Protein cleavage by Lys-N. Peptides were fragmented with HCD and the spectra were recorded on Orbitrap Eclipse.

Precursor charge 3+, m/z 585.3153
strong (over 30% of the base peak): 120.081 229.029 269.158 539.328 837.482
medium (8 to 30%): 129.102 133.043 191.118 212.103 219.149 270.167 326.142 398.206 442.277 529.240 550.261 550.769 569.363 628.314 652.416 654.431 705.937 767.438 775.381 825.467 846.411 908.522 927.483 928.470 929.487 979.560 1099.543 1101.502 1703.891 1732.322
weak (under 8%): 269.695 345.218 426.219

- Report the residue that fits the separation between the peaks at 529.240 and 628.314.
  Peak-to-peak difference 99.074; matches valine (V), residue mass 99.068.

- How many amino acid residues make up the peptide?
  Its length is 17 residues.

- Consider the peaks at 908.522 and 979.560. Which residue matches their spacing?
  The gap amounts to 71.038; the matching residue is alanine (A) at residue mass 71.037.

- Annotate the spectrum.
  120.081 -> F immonium, 212.103 -> PGG internal, 269.158 -> y_2, 398.206 -> y_3, 529.240 -> y_4, 569.363 -> b_5, 628.314 -> y_5, 775.381 -> y_6, 837.482 -> b_9, 846.411 -> y_7, 908.522 -> b_10, 979.560 -> b_11

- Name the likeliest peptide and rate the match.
  1. KVIDLPGGGAAFVMEHL (prob. 0.99)

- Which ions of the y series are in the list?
  y2, y3, y4, y5, y6 and y7.